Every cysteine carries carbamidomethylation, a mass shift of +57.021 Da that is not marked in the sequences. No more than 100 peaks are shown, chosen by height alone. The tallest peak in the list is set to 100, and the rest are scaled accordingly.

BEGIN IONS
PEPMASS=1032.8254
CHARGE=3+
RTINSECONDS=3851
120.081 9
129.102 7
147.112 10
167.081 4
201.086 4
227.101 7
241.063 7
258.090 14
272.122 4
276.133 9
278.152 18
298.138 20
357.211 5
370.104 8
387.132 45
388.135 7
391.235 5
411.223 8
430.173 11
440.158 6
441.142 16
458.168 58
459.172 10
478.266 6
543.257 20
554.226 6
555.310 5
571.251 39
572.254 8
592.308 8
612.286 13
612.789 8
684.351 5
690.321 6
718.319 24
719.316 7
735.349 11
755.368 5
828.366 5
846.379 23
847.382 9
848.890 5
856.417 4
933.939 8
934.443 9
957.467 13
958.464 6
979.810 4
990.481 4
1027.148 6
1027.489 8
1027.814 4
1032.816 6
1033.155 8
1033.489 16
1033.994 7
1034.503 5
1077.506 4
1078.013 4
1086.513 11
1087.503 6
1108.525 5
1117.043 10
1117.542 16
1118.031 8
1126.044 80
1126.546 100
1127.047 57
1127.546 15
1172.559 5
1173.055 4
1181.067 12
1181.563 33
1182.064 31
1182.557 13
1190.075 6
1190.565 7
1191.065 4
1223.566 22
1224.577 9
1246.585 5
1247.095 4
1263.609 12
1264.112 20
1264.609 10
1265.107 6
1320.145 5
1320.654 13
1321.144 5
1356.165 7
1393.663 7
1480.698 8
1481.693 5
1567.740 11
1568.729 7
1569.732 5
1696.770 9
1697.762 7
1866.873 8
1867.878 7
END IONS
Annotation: 120.08: imm F; 129.10: y1-H2O; 147.11: y1; 201.09: int EA; 227.10: int PE; 258.09: b2; 272.12: int PSS; 276.13: int FQ; 278.15: y2; 298.14: int PEA; 387.13: b3; 388.14: b3 isotope; 391.24: y3; 411.22: int PEAL; 430.17: a4; 440.16: b4-H2O; 458.17: b4; 459.17: b4 isotope; 478.27: y4; 543.26: a5; 555.31: int PSSLGL; 571.25: b5; 572.25: b5 isotope; 592.31: y5; 612.29: y10^2; 612.79: y10^2 isotope; 690.32: a6; 718.32: b6; 719.32: b6 isotope; 755.37: y6; 828.37: b7-H2O; 846.38: b7; 847.38: b7 isotope; 848.89: y15^2; 856.42: y7; 933.94: y17^2; 934.44: y17^2 isotope; 957.47: y8; 958.46: y8 isotope; 990.48: y18^2; 1027.15: parent-NH3^3; 1027.49: parent-NH3^3 isotope; 1032.82: parent^3; 1033.16: parent^3 isotope; 1033.49: parent^3 2nd isotope; 1077.51: y20^2; 1078.01: y20^2 isotope; 1086.51: y9; 1117.04: y21-H2O^2; 1117.54: y21-NH3^2; 1126.04: y21^2; 1126.55: y21^2 isotope; 1127.05: y21^2 2nd isotope; 1127.55: y21^2 3rd isotope; 1181.07: y22-H2O^2; 1181.56: y22-NH3^2; 1182.06: y22-NH3^2 isotope; 1182.56: y22-NH3^2 2nd isotope; 1190.08: y22^2; 1223.57: y10; 1224.58: y10 isotope; 1263.61: y23^2; 1264.11: y23^2 isotope; 1264.61: y23^2 2nd isotope; 1265.11: y23^2 3rd isotope; 1320.15: y24^2; 1320.65: y24^2 isotope; 1321.14: y24^2 2nd isotope; 1393.66: y12; 1480.70: y13; 1481.69: y13 isotope; 1567.74: y14; 1696.77: y15; 1697.76: y15 isotope; 1866.87: y17; 1867.88: y17 isotope
Leading candidate: CPEALFQPSSLGLESSGIHETTYNSIMK (confidence 99%)
Modified residues: only the fixed ones; Mass error: -1.2 ppm; Matched intensity: 88%; Cleavages seen: 23 of 27; Measured neutral mass: 3095.454 Da

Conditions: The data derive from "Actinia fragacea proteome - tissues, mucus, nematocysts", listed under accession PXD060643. Species: Actinia fragacea. Digestion: trypsin. The peptides were measured on Q Exactive HF.